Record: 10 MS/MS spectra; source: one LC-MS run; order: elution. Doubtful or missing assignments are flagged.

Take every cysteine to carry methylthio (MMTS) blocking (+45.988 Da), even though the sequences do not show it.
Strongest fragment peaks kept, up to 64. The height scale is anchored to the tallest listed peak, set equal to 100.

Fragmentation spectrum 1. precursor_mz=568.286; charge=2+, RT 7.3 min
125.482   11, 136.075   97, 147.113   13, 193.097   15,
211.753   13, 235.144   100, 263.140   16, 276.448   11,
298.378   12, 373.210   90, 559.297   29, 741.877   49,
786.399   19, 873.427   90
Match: YVSGEAGVPEK (confidence 85%); alternatively none of these (confidence 15%)
Peaks accounted for: imm(Y) at 136.08, y1 at 147.11, a2 at 235.14, b2 at 263.14, y3 at 373.21, y8 at 786.40, y9 at 873.43

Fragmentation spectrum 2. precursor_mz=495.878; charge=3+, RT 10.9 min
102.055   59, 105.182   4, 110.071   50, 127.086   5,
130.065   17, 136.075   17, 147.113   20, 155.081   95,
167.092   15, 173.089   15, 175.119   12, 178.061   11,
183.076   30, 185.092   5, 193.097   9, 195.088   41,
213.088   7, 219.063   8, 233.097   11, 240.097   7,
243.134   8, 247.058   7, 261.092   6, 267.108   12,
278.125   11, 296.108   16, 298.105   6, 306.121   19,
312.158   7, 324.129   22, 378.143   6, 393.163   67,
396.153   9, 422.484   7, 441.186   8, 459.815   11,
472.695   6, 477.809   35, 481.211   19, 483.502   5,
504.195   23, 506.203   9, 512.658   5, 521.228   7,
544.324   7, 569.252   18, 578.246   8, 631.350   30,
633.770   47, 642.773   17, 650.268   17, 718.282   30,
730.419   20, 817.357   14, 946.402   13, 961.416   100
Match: EAEGHPDVEQPCK with an M+1 precursor (confidence 99%)
Peaks accounted for: a1 at 102.06, imm(H) at 110.07, y1 at 147.11, internal GH-CO at 167.09, a2 at 173.09, b2-H2O at 183.08, internal PD-CO at 185.09, internal GH at 195.09, internal PD at 213.09, internal PC-CO at 219.06, internal PC at 247.06, y2 at 296.11, internal EGH-H2O at 306.12, internal PDV at 312.16, internal EGH at 324.13, y3 at 393.16, y8-NH3 2+ at 472.70, y8 2+ at 481.21, y4-NH3 at 504.20, b5-H2O at 506.20, y4 at 521.23, y10-H2O 2+ at 569.25, y10 2+ at 578.25, y11-H2O 2+ at 633.77, y11 2+ at 642.77, y5 at 650.27, b7-H2O at 718.28, b8-H2O at 817.36, b9-H2O at 946.40, y8 at 961.42

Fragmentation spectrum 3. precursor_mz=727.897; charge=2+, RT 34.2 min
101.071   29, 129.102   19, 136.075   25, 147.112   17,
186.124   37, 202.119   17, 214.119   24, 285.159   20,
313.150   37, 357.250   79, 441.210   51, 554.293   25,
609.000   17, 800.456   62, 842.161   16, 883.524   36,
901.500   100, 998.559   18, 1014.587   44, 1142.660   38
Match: [Delta:H(2)C(2)]-TGQQLTSDQLPIK (confidence 90%)
Peaks accounted for: imm(Q) at 101.07, y1-H2O at 129.10, y1 at 147.11, a3 at 285.16, b3 at 313.15, y3 at 357.25, b4 at 441.21, b5 at 554.29, y7 at 800.46, y8 at 901.50, y9 at 1014.59

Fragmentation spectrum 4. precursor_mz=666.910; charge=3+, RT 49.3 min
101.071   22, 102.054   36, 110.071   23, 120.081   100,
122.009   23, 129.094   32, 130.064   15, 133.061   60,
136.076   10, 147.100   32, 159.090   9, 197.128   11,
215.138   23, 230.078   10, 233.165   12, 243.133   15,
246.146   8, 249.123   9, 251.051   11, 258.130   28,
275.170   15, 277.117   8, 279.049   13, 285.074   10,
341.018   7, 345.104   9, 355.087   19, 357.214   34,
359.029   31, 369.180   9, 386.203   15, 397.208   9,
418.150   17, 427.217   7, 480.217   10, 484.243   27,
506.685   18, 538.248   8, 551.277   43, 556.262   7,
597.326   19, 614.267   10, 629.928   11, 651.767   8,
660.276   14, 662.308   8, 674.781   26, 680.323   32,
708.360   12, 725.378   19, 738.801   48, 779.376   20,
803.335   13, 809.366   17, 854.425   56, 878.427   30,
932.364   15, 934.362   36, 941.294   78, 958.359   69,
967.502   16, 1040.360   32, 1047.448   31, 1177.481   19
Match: CYFHDGDGVCEEFEQK with an M+1 precursor (confidence 90%)
Peaks accounted for: imm(Q) at 101.07, imm(E) at 102.05, imm(H) at 110.07, imm(F) at 120.08, a1 at 122.01, imm(Y) at 136.08, internal GDG at 230.08, y2 at 275.17, a2 at 285.07, internal DGDG at 345.10, y3-H2O at 386.20, y4 at 551.28, y5-H2O at 662.31, y5 at 680.32, y6 at 809.37, b8 at 941.29, y7 at 958.36, b9 at 1040.36

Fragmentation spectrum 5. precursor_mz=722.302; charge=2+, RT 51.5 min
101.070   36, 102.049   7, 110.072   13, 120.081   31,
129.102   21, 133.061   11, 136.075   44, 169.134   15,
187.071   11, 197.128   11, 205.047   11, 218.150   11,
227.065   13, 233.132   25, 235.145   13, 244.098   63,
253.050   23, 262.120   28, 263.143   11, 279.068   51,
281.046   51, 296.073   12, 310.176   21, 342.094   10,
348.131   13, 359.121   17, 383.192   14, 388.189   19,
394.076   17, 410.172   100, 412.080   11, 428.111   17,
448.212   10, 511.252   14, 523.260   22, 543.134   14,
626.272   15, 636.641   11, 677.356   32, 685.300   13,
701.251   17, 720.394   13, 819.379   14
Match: YVM[Oxidation]LPVADQDQC (confidence 45%); alternatively none of these (confidence 55%)
Peaks accounted for: imm(Q) at 101.07, imm(Y) at 136.08, a2 at 235.15, b2 at 263.14, y2 at 296.07, internal DQD at 359.12, internal PVAD at 383.19, y3-NH3 at 394.08, b3 at 410.17, internal PVADQ at 511.25, b4 at 523.26

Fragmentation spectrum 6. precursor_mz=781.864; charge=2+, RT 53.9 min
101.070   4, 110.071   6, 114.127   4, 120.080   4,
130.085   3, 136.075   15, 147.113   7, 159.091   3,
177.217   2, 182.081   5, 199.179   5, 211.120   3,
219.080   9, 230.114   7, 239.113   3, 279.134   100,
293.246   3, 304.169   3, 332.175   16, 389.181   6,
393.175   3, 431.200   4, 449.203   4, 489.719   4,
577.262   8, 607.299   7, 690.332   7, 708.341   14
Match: M[Oxidation]ALFQTPSYTQPY (confidence 90%)
Peaks accounted for: imm(Q) at 101.07, imm(F) at 120.08, imm(Y) at 136.08, y1 at 182.08, b2 at 219.08, internal QT at 230.11, y2 at 279.13, a3 at 304.17, y3-H2O at 389.18, internal YTQ at 393.18, internal TPSY at 449.20, internal PSYTQ at 577.26, b6-H2O at 690.33, b6 at 708.34

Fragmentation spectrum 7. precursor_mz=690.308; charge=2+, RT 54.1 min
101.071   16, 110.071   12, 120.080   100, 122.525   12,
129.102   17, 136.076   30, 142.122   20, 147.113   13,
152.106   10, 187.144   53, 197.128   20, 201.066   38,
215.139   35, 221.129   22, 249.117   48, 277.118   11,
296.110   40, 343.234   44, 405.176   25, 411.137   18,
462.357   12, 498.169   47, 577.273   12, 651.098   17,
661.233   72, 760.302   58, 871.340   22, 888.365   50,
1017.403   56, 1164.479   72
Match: LTFEQVYSDCK with an M+1 precursor (confidence 99%)
Peaks accounted for: imm(Q) at 101.07, imm(F) at 120.08, y1-H2O at 129.10, imm(Y) at 136.08, y1 at 147.11, a2 at 187.14, b2-H2O at 197.13, b2 at 215.14, internal FE at 277.12, y2 at 296.11, internal FEQ at 405.18, y3 at 411.14, y4 at 498.17, y5 at 661.23, y6 at 760.30, y7-NH3 at 871.34, y7 at 888.37, y8 at 1017.40, y9 at 1164.48

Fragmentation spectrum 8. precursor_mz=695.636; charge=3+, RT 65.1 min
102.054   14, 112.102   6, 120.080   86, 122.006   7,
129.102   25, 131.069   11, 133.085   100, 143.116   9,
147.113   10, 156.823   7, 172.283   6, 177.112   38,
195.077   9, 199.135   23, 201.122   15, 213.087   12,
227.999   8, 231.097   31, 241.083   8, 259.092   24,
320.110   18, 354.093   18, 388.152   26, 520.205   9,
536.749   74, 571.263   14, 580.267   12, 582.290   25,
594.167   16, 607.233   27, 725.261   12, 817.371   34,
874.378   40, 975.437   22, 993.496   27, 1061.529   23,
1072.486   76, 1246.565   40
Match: EEFCGLLSSPTGPLSSCHK with an M+1 precursor (confidence 99%)
Peaks accounted for: a1 at 102.05, imm(F) at 120.08, y1-H2O at 129.10, y1 at 147.11, internal LS at 201.12, a2 at 231.10, b2-H2O at 241.08, b2 at 259.09, internal CGL at 320.11, internal FCG at 354.09, b3-H2O at 388.15, y4 at 520.21, y10 2+ at 536.75, y11-H2O 2+ at 571.26, y11 2+ at 580.27, b5-H2O at 594.17, y5 at 607.23, b6 at 725.26, y7 at 817.37, y8 at 874.38, y9 at 975.44, y10 at 1072.49, y12 at 1246.57

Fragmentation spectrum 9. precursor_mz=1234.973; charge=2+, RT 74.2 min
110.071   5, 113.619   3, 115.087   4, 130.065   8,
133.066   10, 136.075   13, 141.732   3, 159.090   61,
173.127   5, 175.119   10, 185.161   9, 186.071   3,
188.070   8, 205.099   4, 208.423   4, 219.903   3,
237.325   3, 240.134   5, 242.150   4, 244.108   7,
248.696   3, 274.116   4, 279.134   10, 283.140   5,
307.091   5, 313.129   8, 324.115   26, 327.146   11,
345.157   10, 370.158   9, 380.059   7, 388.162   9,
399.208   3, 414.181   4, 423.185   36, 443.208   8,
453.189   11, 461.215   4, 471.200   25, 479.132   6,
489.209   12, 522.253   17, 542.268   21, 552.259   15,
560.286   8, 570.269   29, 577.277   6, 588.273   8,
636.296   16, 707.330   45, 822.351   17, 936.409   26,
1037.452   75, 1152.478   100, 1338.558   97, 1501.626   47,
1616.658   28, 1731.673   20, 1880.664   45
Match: GSWGTVCDDYWDTNDANVVCR with an M+1 precursor (confidence 99%)
Peaks accounted for: imm(Y) at 136.08, imm(W) at 159.09, y1 at 175.12, internal WG at 244.11, y2-NH3 at 307.09, b3-H2O at 313.13, y2 at 324.12, internal WGT-H2O at 327.15, internal WGT at 345.16, internal CDD at 380.06, b4 at 388.16, y3 at 423.19, a5 at 461.22, b5-H2O at 471.20, b5 at 489.21, y4 at 522.25, a6 at 560.29, b6-H2O at 570.27, b6 at 588.27, y5 at 636.30, y6 at 707.33, y8 at 936.41, y9 at 1037.45, y10 at 1152.48, y11 at 1338.56, y12 at 1501.63, y13 at 1616.66, y14 at 1731.67, y15 at 1880.66

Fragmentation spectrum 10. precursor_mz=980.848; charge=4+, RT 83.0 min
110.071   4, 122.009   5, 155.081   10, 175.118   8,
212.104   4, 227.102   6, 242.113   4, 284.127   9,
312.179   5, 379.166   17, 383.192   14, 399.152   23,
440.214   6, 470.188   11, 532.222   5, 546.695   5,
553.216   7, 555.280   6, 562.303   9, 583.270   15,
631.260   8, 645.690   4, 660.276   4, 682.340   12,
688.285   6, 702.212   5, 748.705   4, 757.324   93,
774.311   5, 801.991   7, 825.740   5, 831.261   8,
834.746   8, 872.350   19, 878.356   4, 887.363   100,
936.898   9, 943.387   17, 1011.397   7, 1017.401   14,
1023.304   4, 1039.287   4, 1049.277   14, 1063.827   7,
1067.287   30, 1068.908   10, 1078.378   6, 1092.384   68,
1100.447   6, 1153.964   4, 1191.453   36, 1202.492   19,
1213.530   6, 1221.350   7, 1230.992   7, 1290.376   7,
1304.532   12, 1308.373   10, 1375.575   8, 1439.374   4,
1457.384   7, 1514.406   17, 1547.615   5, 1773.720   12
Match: GDGWHCECSPGSCGPGLDCVPEGDALVCADPCQAHR with an M+3 precursor (confidence 99%)
Peaks accounted for: imm(H) at 110.07, internal PG at 155.08, y1 at 175.12, internal GPG at 212.10, internal PE at 227.10, internal SPG at 242.11, internal PEG at 284.13, y2 at 312.18, y6 2+ at 379.17, internal PGLD at 383.19, internal PEGD at 399.15, internal PEGDA at 470.19, y9 2+ at 546.70, b5 at 553.22, internal PEGDAL at 583.27, internal PGLDCV at 631.26, b12-H2O 2+ at 645.69, y5 at 660.28, y12 2+ at 688.29, b6 at 702.21, b14-H2O 2+ at 748.71, y6 at 757.32, y14 2+ at 774.31, y22 3+ at 801.99, b16-H2O 2+ at 825.74, b7 at 831.26, b16 2+ at 834.75, y7 at 872.35, y16-H2O 2+ at 878.36, y16 2+ at 887.36, y17 2+ at 936.90, y8 at 943.39, y18 2+ at 1011.40, b19 2+ at 1023.30, a9 at 1039.29, b9-H2O at 1049.28, b20-H2O 2+ at 1063.83, b9 at 1067.29, y19 2+ at 1068.91, y9 at 1092.38, y21 2+ at 1153.96, y10 at 1191.45, y22 2+ at 1202.49, b11 at 1221.35, y23 2+ at 1230.99, b12-H2O at 1290.38, y11 at 1304.53, y12 at 1375.58, b13-H2O at 1439.37, b13 at 1457.38, b14 at 1514.41, y14 at 1547.62, y16 at 1773.72

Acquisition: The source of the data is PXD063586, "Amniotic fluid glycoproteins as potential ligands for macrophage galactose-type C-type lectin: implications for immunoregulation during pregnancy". Sample: Homo sapiens. Conditions of this sample: material: amniotic fluid. Proteolysis: trypsin. Recorded on Orbitrap Exploris 480.